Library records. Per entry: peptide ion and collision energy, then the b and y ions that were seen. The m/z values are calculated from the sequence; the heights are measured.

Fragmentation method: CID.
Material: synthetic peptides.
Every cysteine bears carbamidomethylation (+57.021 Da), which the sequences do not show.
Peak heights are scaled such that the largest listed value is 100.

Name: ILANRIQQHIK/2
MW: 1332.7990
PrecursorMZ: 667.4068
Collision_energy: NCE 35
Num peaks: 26
227.18 1 b2
260.20 4 y2
298.21 1 b3
327.19 1 y5++
341.22 1 b6++
397.26 7 y3
405.25 6 b7++
412.26 1 b4
469.28 3 b8++
518.80 1 y8++
525.31 5 y4
537.81 100 b9++
554.32 8 y9++
568.36 10 b5
594.35 60 b10++
610.86 11 y10++
653.37 5 y5
681.44 3 b6
766.46 4 y6
809.50 15 b7
922.56 1 y7
937.56 35 b8
1036.60 2 y8
1074.62 21 b9
1107.64 3 y9
1187.70 7 b10

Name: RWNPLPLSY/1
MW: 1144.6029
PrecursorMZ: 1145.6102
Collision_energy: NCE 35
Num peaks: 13
343.19 11 b2
382.20 2 y3
457.23 38 b3
479.25 62 y4
554.28 9 b4
592.33 5 y5
667.37 42 b5
689.39 32 y6
764.42 6 b6
803.43 9 y7
877.50 32 b7
964.54 100 b8
989.51 8 y8

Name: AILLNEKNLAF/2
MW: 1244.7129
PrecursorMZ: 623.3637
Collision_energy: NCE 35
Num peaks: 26
166.09 1 y1
185.13 2 b2
237.12 10 y2
298.21 10 b3
350.21 1 y3
361.20 1 y6++
411.30 7 b4
418.22 1 y7++
448.76 3 b8++
464.25 1 y4
474.76 1 y8++
505.31 29 b9++
525.34 4 b5
531.30 17 y9++
540.82 100 b10++
587.85 1 y10++
592.35 6 y5
654.38 8 b6
721.39 5 y6
782.48 2 b7
835.43 19 y7
896.52 8 b8
948.51 9 y8
1009.60 29 b9
1061.60 6 y9
1080.64 25 b10

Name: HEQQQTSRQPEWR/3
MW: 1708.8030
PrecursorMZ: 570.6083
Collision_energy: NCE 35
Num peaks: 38
175.12 1 y1
181.10 1 y2++
198.09 1 b3++
245.62 1 y3++
262.12 1 b4++
267.11 12 b2
294.15 1 y4++
326.15 1 b5++
358.18 1 y5++
361.20 54 y2
376.67 1 b6++
395.17 1 b3
436.23 1 y6++
479.75 4 y7++
490.24 1 y3
498.24 3 b8++
523.23 2 b4
530.27 2 y8++
562.27 10 b9++
587.29 6 y4
594.30 2 y9++
610.79 3 b10++
651.28 2 b5
658.33 14 y10++
675.31 82 b11++
715.35 4 y5
722.36 95 y11++
752.33 1 b6
768.35 5 b12++
786.88 100 y12++
839.36 1 b7
871.45 1 y6
958.49 1 y7
995.47 1 b8
1059.53 1 y8
1123.52 1 b9
1187.59 1 y9
1349.62 1 b11

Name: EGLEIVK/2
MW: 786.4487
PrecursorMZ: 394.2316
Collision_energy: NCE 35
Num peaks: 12
147.11 49 y1
187.07 1 b2
246.18 100 y2
300.16 1 b3
301.20 6 y5++
359.27 64 y3
429.20 1 b4
488.31 13 y4
542.28 1 b5
601.39 2 y5
641.35 1 b6
658.41 1 y6